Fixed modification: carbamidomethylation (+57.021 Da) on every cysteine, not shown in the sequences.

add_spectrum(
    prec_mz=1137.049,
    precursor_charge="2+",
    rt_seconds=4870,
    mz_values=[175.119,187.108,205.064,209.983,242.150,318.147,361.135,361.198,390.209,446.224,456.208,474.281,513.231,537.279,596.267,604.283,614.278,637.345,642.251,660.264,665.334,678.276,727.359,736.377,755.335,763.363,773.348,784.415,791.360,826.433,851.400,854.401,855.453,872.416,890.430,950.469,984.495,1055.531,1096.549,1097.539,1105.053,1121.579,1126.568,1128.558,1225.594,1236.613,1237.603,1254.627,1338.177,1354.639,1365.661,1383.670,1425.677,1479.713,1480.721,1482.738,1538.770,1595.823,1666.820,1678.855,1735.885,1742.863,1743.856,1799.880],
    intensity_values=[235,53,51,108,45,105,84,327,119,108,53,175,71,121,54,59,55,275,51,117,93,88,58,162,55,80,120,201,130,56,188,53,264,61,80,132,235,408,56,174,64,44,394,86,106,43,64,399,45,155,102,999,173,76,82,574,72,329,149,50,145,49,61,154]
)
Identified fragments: y11 at 1383.670; y12 at 1482.738; y8 at 1055.531; y10 at 1254.627; y9 at 1126.568; y13 at 1595.823; y2 at 361.198; y4 at 637.345; y6 at 855.453; y1 at 175.119; y7 at 984.495; y5 at 784.415; y3 at 474.281; b15-CH4SO at 1425.677; y15 at 1799.880; y15-CH4SO at 1735.885; b8 at 791.360; b8-H2O at 773.348; b7-H2O at 660.264; LGM(+15.99) internal at 318.147; y11-H2O at 1365.661; b7 at 678.276; b4 at 361.135; a8 at 763.363; b9 at 890.430; b6-H2O at 513.231; y10-NH3 at 1237.603; parent-CH4SO++ at 1105.053; y14 M+1 at 1743.856; b9-H2O at 872.416; b8-CH4SO at 727.359; b9-CH4SO at 826.433; b7-CH4SO at 614.278; b5-H2O at 456.208; GM(+15.99) internal at 205.064; y14-CH4SO at 1678.855; y14 at 1742.863; y10-H2O at 1236.613
Sequence: TSDGLGM(+15.99)LVEQAAEAFYIWR
Match confidence: 99%
Other candidates: n/a
Modifications: oxidation on M7
Elemental formula: C102H153N25O32S
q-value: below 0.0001
From protein: Shikimate dehydrogenase (NADP(+)) (aroE, Q0K6Y5)
Residues: 253-272
Neutral mass: 2272.083 Da

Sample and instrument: The material is from Cupriavidus necator H16. Sample conditions: strain: H16 (DSM 428); genome: GCA_000009285.2; material: whole cells; setting: chemostat steady state; medium: minimal medium, ammonium limitation (fructose carbon source); dilution rate: 0.20 per hour. The protease used was trypsin. The instrument was Q Exactive HF, and the fragmentation method was HCD.